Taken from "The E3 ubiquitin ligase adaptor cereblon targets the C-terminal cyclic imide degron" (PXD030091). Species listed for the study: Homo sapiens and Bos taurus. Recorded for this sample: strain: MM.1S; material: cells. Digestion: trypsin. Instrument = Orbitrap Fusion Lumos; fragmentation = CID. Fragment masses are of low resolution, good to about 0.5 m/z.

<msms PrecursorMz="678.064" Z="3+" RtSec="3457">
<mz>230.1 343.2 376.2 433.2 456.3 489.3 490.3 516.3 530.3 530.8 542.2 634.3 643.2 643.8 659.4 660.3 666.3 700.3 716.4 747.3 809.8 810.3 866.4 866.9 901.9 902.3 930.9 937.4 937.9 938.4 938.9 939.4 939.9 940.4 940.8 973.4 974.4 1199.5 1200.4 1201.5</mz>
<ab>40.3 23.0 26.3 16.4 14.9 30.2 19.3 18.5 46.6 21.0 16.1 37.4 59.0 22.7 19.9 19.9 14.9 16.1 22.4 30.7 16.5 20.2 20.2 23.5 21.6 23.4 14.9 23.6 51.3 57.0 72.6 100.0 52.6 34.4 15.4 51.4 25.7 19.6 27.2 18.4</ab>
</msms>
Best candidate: [TMT6plex]-ALC[Carbamidomethyl]QK[TMT6plex]PEISNGK[TMT6plex] 0.99
Formula: C80[13C]12H157N20[15N]3O25S
Theoretical neutral mass: 2031.1755 Da
Share of listed intensity explained: 28%
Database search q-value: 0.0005
Residues whose order the peaks leave open: C3-Q4, P6-E7, S9-N10
Explained peaks: 643.2 = b7++; 973.4 = y7; 634.3 = y4; 747.3 = y5; 376.2 = y1; 974.4 = y7 M+1; 866.9 = y11++; 530.8 = b5++; 810.3 = y10++; 433.2 = y2; 700.3 = b8++; 666.3 = y8++